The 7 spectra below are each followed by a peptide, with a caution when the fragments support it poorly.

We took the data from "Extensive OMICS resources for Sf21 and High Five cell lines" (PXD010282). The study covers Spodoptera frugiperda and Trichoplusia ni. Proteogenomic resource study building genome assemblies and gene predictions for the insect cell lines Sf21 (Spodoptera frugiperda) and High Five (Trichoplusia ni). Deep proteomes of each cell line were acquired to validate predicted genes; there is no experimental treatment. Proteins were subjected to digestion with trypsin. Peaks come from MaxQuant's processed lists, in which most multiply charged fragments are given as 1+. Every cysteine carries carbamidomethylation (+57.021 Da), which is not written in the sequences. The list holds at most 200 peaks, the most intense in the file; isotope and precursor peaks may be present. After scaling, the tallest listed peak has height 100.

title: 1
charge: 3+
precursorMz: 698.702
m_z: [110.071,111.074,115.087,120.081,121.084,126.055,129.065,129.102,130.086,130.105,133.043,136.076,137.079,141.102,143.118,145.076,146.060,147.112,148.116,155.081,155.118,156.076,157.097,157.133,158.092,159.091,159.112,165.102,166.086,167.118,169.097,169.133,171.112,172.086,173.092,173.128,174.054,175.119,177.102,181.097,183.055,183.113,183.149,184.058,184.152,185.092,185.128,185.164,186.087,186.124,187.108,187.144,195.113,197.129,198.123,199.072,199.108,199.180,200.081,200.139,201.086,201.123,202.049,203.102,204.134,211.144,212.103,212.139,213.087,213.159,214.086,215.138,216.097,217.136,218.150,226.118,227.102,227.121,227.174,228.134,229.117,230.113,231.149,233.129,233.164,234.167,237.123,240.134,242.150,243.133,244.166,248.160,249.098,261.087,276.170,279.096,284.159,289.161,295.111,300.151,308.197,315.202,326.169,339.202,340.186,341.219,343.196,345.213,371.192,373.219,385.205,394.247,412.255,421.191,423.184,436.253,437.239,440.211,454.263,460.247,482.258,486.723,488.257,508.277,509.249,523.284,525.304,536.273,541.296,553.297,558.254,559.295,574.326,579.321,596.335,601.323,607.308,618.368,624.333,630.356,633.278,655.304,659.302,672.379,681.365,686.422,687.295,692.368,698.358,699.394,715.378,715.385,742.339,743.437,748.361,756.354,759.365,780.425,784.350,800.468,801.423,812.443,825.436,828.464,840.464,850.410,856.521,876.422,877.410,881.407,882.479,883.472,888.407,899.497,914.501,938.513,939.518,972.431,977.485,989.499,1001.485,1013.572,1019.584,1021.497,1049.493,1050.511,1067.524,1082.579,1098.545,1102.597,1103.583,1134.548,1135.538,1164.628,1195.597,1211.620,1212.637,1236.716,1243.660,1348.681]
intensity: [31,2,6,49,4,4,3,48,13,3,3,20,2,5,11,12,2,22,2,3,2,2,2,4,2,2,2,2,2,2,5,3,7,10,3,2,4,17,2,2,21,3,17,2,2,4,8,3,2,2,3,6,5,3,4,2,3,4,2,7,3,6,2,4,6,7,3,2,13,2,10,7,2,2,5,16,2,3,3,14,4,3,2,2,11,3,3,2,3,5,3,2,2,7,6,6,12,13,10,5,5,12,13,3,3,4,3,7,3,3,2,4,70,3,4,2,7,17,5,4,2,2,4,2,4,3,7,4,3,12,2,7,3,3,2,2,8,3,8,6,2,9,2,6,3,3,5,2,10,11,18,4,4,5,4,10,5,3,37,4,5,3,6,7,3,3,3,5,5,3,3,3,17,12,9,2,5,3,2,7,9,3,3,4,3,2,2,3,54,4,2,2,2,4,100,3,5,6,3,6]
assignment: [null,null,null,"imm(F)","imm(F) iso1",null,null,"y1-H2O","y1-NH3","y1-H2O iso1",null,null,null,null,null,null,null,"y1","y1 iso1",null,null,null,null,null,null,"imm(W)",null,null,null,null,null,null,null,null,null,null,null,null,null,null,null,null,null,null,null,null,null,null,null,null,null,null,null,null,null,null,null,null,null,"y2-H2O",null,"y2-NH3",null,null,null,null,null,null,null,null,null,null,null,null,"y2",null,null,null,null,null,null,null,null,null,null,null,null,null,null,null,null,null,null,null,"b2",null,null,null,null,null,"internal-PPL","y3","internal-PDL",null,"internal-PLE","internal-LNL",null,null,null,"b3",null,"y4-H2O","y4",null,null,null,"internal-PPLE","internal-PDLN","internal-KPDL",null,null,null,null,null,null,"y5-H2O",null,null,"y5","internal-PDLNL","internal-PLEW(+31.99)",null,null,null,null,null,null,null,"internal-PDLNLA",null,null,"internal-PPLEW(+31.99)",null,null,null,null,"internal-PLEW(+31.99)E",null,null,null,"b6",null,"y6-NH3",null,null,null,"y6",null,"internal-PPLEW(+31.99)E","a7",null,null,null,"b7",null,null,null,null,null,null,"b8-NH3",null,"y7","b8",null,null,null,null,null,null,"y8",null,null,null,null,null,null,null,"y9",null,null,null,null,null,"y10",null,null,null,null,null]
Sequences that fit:
  FKPDLNLAPPLEW(+31.99)EPPAK (0.60)
  FKPDLNLAPPIEW(+31.99)EPPAK (0.30)
The sequence fits with Ile and with Leu.

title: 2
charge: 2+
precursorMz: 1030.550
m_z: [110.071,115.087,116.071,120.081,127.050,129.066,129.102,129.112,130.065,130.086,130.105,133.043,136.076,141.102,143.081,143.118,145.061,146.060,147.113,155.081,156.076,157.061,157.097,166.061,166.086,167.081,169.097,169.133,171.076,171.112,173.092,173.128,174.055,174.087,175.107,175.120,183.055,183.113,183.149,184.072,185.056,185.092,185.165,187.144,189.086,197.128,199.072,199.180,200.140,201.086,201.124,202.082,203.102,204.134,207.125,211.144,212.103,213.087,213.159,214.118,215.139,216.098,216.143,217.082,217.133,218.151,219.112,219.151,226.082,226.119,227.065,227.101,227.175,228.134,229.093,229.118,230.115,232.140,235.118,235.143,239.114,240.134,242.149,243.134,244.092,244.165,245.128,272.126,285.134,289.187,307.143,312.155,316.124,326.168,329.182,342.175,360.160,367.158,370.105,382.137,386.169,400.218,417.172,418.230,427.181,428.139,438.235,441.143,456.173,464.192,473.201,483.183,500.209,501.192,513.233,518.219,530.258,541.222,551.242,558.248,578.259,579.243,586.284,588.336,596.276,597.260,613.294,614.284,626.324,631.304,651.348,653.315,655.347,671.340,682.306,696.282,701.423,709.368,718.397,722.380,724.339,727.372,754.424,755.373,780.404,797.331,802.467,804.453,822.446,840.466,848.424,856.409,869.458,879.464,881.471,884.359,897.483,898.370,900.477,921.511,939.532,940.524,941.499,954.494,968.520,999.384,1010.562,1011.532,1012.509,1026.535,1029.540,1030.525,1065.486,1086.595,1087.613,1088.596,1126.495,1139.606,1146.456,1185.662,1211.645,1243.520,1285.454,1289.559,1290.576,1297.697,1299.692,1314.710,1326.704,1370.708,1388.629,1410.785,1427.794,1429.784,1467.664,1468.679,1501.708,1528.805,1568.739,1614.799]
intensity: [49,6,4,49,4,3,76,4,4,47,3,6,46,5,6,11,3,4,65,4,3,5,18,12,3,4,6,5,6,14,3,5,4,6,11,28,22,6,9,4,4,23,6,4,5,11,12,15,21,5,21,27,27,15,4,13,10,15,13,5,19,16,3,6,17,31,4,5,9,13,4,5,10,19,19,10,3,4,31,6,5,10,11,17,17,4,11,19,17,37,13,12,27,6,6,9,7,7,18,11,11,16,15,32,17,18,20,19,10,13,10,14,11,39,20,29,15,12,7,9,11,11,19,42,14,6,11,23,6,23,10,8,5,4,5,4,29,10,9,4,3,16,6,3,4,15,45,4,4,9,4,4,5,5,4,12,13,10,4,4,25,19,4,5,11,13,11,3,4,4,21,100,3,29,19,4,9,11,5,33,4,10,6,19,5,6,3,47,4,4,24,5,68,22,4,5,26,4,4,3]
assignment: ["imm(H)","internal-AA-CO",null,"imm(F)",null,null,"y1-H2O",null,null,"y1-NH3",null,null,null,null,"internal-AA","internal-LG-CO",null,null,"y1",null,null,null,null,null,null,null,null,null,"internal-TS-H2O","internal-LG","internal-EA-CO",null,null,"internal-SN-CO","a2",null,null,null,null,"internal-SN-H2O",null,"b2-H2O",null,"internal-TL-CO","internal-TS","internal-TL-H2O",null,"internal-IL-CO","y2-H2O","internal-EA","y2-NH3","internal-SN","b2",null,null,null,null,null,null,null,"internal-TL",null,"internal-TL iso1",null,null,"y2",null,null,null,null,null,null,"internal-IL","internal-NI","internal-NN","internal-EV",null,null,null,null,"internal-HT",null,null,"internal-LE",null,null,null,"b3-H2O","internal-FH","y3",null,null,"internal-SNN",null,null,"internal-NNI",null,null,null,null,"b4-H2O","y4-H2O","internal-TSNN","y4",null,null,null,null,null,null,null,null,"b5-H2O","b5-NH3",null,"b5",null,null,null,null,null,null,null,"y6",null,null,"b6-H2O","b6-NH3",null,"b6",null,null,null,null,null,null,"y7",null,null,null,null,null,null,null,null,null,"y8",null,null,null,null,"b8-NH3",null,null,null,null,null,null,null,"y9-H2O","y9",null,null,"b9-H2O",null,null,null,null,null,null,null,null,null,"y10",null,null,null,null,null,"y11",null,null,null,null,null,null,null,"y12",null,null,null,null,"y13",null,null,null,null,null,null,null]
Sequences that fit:
  TTSNNILEVFHTLGIEAAK as its M+2 isotope (0.99)
PTMs: none
Theoretical neutral mass: 2057.0793 Da

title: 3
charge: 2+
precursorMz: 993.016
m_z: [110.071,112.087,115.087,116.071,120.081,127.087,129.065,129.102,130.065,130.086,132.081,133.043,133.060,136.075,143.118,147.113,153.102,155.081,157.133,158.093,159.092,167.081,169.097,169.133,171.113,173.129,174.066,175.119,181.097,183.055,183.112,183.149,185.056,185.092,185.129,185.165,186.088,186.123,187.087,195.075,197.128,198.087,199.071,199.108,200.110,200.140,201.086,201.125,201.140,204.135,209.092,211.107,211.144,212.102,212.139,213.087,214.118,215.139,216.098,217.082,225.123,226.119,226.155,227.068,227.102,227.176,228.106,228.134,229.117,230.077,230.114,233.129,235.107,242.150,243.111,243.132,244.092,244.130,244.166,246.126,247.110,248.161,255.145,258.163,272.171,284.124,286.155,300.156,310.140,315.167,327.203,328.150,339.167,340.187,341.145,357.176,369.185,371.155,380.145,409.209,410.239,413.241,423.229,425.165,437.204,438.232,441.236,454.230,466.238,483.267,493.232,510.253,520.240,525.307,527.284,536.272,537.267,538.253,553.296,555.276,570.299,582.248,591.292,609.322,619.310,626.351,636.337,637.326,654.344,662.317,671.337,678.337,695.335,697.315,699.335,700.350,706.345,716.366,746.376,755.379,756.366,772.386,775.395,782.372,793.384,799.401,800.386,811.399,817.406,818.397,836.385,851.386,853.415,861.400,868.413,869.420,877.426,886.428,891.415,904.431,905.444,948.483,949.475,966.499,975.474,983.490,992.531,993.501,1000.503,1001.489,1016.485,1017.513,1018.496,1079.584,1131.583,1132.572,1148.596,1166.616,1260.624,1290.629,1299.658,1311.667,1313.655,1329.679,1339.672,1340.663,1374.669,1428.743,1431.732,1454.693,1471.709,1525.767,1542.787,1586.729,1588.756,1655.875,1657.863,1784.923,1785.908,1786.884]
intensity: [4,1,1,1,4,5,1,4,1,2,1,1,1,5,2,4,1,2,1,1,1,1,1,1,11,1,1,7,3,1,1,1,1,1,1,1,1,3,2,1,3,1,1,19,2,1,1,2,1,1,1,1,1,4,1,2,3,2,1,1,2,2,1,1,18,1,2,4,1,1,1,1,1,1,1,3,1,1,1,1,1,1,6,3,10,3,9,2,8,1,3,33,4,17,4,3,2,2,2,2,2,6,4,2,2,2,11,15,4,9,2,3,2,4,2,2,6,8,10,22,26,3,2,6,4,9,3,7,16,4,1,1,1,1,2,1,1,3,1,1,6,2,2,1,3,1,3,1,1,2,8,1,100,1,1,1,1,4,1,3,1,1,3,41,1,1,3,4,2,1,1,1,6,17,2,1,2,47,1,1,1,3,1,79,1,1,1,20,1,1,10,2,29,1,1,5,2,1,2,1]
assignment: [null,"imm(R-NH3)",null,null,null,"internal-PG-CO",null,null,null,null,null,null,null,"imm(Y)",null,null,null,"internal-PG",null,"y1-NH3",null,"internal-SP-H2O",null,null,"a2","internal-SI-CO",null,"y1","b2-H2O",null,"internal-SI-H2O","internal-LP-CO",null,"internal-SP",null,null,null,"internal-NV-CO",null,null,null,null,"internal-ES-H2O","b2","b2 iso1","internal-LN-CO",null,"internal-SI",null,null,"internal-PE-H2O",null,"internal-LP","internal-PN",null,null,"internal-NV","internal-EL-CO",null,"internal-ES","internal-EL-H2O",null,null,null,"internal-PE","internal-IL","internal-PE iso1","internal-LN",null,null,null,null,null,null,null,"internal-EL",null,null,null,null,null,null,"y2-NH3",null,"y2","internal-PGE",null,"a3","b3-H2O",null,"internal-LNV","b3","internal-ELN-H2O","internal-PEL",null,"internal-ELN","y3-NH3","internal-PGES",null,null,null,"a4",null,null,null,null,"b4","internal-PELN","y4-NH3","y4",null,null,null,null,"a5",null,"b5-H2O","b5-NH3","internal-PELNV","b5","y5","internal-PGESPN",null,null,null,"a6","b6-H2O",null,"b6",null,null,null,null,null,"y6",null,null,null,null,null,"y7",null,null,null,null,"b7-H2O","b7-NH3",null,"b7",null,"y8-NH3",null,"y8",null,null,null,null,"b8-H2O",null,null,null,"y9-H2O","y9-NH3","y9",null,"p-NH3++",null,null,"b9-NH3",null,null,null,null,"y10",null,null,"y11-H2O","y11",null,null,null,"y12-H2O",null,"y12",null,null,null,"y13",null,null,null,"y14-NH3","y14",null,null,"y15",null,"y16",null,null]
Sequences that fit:
  TPELNVYSILPGESPNPR as its M+2 isotope (0.99)
PTMs: none
Theoretical neutral mass: 1982.0109 Da

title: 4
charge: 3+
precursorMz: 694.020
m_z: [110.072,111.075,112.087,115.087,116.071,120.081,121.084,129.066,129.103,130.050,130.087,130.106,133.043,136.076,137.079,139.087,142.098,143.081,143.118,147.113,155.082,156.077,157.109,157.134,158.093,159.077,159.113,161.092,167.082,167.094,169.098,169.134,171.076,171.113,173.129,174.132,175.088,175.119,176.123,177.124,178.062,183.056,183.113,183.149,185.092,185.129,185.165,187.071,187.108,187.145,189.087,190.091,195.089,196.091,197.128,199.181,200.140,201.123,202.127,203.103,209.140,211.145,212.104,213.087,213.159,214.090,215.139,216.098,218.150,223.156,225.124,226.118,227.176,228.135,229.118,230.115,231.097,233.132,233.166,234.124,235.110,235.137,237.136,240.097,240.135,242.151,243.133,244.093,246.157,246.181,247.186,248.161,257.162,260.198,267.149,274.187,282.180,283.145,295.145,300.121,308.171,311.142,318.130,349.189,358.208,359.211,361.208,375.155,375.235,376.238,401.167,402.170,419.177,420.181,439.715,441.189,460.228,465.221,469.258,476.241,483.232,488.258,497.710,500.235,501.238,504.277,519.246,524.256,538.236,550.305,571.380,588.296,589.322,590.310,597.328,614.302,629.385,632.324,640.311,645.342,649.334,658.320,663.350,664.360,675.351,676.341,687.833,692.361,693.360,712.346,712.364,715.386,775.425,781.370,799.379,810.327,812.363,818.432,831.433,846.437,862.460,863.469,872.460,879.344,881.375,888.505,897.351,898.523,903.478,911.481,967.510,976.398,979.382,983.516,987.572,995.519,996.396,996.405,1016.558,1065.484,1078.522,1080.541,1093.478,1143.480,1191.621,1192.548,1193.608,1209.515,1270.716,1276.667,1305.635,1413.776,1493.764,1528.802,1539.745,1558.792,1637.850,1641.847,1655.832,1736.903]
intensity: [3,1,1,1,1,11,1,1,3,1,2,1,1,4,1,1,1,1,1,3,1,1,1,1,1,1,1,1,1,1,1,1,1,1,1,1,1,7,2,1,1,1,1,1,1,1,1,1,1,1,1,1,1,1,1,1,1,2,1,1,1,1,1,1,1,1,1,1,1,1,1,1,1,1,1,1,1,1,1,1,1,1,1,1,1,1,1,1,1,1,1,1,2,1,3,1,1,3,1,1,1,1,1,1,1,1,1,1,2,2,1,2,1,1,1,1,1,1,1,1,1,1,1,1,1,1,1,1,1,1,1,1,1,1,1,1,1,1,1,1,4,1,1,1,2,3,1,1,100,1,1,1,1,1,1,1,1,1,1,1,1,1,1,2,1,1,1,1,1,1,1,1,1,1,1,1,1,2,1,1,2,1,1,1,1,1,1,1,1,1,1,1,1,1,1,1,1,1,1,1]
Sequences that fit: not identified

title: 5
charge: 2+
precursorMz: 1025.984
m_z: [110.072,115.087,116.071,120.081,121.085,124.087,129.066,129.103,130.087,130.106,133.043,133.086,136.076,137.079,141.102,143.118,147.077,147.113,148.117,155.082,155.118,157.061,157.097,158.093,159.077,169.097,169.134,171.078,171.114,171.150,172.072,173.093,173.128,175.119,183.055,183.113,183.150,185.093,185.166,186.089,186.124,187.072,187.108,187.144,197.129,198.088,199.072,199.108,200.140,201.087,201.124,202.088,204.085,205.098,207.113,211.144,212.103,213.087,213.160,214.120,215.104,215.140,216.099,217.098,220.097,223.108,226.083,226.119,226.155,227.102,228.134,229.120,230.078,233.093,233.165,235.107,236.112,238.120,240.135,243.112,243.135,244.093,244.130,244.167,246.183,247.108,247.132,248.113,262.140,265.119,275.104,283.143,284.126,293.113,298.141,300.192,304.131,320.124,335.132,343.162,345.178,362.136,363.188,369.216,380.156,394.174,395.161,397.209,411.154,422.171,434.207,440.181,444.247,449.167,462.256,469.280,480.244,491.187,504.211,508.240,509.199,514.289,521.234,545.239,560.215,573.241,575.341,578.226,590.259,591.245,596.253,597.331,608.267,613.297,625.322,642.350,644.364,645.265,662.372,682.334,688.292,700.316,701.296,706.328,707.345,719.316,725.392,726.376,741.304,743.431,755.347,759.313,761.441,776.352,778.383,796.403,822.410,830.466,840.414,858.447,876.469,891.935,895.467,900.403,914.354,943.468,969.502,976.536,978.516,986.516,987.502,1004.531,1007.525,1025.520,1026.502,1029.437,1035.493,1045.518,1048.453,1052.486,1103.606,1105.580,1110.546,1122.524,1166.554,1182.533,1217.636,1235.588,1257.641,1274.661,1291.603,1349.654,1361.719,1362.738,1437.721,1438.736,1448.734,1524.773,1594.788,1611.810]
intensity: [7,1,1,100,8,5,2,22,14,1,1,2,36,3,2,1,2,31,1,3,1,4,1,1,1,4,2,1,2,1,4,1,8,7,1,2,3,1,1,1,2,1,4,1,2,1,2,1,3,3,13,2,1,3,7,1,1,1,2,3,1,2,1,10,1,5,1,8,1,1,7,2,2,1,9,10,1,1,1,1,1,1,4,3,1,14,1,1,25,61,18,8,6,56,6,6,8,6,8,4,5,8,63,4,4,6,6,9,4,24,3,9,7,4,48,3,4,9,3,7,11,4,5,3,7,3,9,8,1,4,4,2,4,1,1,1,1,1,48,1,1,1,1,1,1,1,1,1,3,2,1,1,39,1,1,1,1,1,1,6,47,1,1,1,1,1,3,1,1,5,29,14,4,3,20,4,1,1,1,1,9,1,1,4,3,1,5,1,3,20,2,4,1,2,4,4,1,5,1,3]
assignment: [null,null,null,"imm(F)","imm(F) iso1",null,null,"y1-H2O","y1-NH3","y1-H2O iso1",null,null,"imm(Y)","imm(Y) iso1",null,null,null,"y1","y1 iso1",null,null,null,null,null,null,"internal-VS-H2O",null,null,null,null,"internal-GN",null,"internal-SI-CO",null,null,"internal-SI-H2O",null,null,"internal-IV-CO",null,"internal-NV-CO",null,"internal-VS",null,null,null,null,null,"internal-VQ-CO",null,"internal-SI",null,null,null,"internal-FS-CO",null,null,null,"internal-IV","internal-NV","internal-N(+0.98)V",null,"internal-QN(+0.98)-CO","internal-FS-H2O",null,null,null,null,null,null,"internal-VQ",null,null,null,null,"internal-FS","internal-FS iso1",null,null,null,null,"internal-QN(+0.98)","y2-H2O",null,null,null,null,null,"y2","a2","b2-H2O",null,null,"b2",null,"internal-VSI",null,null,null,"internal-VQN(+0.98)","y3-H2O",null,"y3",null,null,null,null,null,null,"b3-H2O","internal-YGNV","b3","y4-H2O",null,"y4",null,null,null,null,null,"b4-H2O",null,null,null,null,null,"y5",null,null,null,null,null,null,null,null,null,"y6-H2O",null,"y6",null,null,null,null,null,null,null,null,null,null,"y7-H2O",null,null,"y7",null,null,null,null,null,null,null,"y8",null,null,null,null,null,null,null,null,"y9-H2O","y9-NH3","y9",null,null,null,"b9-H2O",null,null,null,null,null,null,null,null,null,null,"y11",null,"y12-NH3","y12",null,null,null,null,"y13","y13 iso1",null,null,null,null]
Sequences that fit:
  EYFSSYGNVQN(+0.98)VSIVTDK (0.99)
PTMs: deamidation on N11
Theoretical neutral mass: 2049.9531 Da

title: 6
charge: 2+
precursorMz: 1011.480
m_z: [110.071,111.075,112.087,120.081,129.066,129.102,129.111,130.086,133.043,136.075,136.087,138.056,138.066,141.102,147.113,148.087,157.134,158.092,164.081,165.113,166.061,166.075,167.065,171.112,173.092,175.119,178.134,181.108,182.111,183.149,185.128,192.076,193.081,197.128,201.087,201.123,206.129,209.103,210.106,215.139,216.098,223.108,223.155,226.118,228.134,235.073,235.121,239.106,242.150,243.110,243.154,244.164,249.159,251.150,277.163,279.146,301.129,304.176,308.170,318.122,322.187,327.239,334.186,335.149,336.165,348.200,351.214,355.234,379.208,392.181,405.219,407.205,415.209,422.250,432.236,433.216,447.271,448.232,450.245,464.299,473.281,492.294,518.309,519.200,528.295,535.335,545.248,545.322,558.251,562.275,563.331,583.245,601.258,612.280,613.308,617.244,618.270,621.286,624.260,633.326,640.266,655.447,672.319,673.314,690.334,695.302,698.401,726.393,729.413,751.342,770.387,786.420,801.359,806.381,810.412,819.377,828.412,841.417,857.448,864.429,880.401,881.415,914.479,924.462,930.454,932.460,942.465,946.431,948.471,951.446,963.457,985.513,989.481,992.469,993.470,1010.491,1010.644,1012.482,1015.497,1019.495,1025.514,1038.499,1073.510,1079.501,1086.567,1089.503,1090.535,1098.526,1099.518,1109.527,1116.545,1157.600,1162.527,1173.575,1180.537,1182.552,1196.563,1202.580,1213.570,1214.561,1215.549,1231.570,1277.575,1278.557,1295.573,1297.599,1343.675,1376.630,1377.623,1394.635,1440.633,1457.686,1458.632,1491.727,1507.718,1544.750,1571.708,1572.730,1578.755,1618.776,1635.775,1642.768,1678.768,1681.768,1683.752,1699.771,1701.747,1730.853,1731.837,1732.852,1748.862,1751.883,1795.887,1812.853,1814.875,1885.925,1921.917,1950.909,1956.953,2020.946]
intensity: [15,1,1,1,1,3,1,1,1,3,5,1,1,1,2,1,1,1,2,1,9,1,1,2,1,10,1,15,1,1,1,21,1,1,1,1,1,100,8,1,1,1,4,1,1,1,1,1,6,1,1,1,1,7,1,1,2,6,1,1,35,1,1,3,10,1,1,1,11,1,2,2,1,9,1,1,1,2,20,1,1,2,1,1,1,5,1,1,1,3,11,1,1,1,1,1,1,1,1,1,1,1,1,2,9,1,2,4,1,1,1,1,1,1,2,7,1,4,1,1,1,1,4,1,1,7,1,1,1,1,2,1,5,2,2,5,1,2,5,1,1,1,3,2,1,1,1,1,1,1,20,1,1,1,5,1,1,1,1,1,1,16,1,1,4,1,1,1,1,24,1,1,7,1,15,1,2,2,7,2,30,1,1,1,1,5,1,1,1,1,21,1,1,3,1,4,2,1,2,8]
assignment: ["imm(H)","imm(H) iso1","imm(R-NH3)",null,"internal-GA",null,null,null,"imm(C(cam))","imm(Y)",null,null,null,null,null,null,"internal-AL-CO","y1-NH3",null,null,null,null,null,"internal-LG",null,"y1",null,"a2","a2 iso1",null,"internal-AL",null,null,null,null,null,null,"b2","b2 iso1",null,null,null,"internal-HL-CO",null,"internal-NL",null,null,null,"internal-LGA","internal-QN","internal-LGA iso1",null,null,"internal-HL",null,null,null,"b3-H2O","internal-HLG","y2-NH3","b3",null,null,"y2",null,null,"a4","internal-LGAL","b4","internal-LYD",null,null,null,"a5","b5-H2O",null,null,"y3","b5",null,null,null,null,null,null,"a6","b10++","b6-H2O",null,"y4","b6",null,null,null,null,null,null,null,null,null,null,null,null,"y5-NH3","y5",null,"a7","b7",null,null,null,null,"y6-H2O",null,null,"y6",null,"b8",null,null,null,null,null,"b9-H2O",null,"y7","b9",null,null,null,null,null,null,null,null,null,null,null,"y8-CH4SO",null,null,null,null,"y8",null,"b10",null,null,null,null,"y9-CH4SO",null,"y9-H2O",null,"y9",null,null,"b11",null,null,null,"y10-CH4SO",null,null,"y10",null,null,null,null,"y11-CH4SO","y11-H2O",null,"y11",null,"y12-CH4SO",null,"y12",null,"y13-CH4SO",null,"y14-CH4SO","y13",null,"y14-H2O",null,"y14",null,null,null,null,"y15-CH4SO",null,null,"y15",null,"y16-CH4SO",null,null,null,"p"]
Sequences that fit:
  AHLGALYDTM(+15.99)LEQNLCR as its M+1 isotope (0.99)
PTMs: oxidation on M10
Theoretical neutral mass: 2019.9506 Da

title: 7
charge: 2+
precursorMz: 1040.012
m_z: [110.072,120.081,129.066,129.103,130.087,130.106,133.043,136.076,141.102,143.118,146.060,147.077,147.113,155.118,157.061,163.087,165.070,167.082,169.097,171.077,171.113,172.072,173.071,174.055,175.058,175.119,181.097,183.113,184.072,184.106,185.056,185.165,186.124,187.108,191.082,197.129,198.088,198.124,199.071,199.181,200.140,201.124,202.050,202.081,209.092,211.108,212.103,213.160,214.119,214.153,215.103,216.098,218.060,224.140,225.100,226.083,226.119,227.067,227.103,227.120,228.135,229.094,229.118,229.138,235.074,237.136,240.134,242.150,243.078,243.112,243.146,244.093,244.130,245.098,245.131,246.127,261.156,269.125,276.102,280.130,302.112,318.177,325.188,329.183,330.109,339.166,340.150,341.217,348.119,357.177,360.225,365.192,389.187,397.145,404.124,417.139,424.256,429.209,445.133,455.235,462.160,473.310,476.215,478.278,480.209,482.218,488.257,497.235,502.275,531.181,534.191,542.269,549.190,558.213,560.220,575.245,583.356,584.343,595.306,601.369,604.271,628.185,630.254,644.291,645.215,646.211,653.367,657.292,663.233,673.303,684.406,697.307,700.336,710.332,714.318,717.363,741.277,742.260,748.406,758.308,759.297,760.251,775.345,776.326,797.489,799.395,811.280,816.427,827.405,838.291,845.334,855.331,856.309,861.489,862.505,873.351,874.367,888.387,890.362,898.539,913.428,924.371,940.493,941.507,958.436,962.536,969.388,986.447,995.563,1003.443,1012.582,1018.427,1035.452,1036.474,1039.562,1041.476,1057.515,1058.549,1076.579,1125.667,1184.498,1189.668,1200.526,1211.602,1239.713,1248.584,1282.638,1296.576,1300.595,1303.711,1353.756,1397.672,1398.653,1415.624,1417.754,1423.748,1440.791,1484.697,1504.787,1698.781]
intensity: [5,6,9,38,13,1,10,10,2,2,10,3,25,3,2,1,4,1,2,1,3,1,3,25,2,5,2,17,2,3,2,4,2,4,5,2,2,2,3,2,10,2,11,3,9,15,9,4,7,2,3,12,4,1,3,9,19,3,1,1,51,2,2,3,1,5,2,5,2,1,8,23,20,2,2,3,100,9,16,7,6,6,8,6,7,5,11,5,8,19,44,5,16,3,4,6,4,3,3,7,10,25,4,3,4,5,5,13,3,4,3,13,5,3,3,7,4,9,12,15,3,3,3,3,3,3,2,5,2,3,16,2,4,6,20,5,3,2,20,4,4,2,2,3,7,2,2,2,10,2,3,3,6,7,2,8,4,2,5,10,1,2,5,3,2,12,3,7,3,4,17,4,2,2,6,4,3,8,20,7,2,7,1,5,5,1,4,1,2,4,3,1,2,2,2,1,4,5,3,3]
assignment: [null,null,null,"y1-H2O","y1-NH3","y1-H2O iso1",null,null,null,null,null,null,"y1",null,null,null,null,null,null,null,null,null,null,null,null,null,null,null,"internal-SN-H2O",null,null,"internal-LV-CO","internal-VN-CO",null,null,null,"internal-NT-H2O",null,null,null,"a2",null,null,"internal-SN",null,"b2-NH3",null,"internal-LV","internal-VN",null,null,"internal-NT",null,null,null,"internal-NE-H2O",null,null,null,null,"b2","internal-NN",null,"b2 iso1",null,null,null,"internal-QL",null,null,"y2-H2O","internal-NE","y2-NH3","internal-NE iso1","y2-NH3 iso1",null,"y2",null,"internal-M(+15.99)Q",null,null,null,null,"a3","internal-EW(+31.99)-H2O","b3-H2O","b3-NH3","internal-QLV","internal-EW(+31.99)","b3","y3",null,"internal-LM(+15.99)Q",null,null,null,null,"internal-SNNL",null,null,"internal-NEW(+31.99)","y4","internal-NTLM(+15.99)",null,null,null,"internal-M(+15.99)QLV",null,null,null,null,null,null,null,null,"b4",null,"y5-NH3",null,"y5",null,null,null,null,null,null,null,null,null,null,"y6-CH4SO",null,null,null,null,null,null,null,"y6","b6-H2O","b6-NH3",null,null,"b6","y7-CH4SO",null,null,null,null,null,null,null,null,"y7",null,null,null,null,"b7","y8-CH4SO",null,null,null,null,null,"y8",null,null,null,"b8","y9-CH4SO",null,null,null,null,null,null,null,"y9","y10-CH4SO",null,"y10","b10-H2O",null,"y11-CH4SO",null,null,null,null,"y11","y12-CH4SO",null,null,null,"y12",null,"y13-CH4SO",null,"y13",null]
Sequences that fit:
  LNEW(+31.99)SNNLNTLM(+15.99)QLVNK (0.90)
PTMs: dioxidation on W4 and oxidation on M12
Theoretical neutral mass: 2078.0103 Da